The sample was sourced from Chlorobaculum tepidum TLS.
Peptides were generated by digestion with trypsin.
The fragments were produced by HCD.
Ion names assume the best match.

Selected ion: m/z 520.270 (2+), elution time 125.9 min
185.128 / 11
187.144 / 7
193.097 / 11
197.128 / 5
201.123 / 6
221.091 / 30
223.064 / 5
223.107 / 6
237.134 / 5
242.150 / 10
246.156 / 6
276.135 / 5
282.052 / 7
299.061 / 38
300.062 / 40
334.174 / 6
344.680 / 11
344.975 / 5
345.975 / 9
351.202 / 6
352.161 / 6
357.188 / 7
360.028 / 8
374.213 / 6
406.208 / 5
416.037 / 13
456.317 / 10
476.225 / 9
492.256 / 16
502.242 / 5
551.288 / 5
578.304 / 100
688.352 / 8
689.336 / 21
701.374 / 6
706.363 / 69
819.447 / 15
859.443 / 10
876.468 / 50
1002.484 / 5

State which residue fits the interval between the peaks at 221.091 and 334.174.
A difference of 113.083 is observed; it matches leucine or isoleucine (L/I), residue mass 113.084.

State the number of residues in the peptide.
9 residues long.

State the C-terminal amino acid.
The residue is arginine (R).

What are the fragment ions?
246.156	y2
374.213	y3
578.304	y5
706.363	y6
819.447	y7
876.468	y8
221.091	b2
334.174	b3
357.188	y3-NH3
689.336	y6-NH3
859.443	y8-NH3
193.097	a2
242.150	int LQ
276.135	int FQ

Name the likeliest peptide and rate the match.
1. YGLQGFQAR, probability 99%